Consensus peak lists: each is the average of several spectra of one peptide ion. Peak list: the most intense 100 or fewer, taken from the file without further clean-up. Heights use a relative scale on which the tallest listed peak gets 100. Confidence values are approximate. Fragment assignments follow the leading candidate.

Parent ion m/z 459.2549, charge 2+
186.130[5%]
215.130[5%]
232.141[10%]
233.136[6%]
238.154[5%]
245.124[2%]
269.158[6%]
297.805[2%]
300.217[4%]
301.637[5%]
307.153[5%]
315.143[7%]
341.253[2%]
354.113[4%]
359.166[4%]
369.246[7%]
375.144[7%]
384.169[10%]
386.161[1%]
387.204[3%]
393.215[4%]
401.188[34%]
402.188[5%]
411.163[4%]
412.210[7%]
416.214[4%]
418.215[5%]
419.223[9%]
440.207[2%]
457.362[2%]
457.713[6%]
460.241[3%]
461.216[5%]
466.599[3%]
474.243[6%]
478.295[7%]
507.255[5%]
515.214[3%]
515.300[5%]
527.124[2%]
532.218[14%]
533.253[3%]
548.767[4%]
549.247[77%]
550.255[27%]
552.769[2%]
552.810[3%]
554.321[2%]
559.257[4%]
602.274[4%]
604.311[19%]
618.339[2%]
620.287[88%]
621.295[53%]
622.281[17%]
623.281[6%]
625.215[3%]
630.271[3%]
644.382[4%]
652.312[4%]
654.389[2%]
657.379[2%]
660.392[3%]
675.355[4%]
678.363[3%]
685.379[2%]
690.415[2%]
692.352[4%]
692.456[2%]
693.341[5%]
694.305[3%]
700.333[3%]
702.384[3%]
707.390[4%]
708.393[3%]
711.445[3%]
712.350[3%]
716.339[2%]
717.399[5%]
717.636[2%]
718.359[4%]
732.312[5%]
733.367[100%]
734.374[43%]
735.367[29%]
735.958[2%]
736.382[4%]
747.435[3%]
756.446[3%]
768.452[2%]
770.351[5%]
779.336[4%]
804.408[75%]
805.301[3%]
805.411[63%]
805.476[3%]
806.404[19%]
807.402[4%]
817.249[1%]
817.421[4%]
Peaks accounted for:
232.141  y2 +GR
418.215  y3 +W
549.247  y4 +M
620.287  y5 +A
733.367  y6 +L
804.408  y7 +A
369.246  b4
401.188  y3-17
532.218  y4-17
716.339  y6-17
341.253  a4
375.144  internal-MWG
387.204  internal-ALAM
402.188  y3-17 M+1
550.255  y4 M+1
621.295  y5 M+1
734.374  y6 M+1
735.367  y6 M+2
736.382  y6 M+3
805.411  y7 M+1
806.404  y7 M+2
807.402  y7 M+3
Call: IALAMWGR
P(correct): 99%
Mods: none
Formula: C42H68N12O9S
Explained intensity: 68%
Bond coverage: 6 of 7

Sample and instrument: The sample was taken from Zea mays. MS2 fragmentation method: CID.